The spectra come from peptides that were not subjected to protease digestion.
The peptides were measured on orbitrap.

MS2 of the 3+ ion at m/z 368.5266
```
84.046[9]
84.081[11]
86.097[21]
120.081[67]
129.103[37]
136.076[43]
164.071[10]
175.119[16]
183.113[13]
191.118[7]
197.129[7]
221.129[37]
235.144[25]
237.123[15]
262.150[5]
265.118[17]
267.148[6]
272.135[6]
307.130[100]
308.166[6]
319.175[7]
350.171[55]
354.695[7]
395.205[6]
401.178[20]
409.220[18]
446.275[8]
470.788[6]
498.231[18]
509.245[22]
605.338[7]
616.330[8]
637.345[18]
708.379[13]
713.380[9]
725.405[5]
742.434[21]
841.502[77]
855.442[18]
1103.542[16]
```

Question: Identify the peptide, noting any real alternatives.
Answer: TFFAKNGYR (99%)

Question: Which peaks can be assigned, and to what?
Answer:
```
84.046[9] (unassigned)
84.081[11] (immonium K-NH3)
86.097[21] (unassigned)
120.081[67] (immonium F)
129.103[37] (unassigned)
136.076[43] (immonium Y)
164.071[10] (unassigned)
175.119[16] (y1)
183.113[13] (unassigned)
191.118[7] (unassigned)
197.129[7] (unassigned)
221.129[37] (a2)
235.144[25] (unassigned)
237.123[15] (unassigned)
262.150[5] (unassigned)
265.118[17] (unassigned)
267.148[6] (unassigned)
272.135[6] (unassigned)
307.130[100] (unassigned)
308.166[6] (unassigned)
319.175[7] (y5++)
350.171[55] (unassigned)
354.695[7] (y6++)
395.205[6] (y3)
401.178[20] (unassigned)
409.220[18] (unassigned)
446.275[8] (unassigned)
470.788[6] (unassigned)
498.231[18] (unassigned)
509.245[22] (y4)
605.338[7] (unassigned)
616.330[8] (unassigned)
637.345[18] (y5)
708.379[13] (y6)
713.380[9] (unassigned)
725.405[5] (unassigned)
742.434[21] (unassigned)
841.502[77] (unassigned)
855.442[18] (y7)
1103.542[16] (unassigned)
```

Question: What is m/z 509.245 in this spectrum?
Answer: m/z 509.245 is y4: the last 4 residues (NGYR), charge 1+.